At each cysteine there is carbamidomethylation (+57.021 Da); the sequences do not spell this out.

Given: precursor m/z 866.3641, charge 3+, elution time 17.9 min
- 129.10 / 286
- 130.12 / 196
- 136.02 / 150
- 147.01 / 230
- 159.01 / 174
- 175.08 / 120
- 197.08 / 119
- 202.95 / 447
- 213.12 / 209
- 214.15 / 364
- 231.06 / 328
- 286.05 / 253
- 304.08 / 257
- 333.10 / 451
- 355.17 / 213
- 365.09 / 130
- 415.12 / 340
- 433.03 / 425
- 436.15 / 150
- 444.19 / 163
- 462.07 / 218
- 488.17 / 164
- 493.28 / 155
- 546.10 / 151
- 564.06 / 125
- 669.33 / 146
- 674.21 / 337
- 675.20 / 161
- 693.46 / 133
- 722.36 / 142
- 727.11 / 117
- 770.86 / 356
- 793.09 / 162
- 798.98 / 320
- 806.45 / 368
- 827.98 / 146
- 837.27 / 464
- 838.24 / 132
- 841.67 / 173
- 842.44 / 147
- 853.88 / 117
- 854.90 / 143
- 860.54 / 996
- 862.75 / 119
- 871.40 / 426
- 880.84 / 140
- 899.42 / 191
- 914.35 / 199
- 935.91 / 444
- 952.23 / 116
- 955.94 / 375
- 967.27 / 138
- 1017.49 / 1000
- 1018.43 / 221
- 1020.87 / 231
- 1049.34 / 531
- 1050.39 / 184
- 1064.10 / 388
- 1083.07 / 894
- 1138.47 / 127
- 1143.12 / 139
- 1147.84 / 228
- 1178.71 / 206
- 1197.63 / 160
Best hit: SDTEMYESNPEKHPDYPDEWK (secure)
Modified residues: none
Chemical formula: C113H157N27O42S
Calculated monoisotopic mass: 2596.0700 Da
Source protein: Uncharacterized protein CG7065 (CG7065, Q7YZA2)
Position in protein: 293-313
Taxon: Drosophila melanogaster
Order taken from the database: S1-D2, P10-H13, P17-D18
Fragment matches: 129.10 y(1)-H2O | 136.02 imm. Y | 147.01 y(1) | 159.01 imm. W | 202.95 b(2) | 286.05 b(3)-H2O | 304.08 b(3) | 333.10 y(2) | 433.03 b(4) | 444.19 y(3)-H2O | 462.07 y(3) | 546.10 b(5)-H2O | 564.06 b(5) | 674.21 y(5) | 675.20 y(5) isotope | 722.36 y(11)²⁺ or y(17)³⁺ | 727.11 b(6) | 770.86 y(12)²⁺ | 798.98 y(19)³⁺ | 827.98 y(13)²⁺ | 837.27 y(6) | 860.54 p-H2O³⁺ | 871.40 y(14)²⁺ | 880.84 b(15)²⁺ | 935.91 y(15)²⁺ | 952.23 y(7) | 1017.49 y(16)²⁺ | 1049.34 y(8) | 1050.39 y(8) isotope | 1083.07 y(17)²⁺ | 1138.47 y(18)-H2O²⁺ | 1147.84 y(18)²⁺

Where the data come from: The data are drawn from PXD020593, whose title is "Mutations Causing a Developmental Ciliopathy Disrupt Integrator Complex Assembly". Organisms in this study: Drosophila melanogaster and Homo sapiens. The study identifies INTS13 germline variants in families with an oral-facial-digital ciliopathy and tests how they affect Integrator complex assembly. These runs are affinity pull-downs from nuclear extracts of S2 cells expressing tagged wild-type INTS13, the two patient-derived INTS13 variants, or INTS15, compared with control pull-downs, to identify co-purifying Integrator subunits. For digestion, trypsin was used. Acquisition instrument: Orbitrap Fusion. Expect fragment mass errors of up to 0.5 m/z.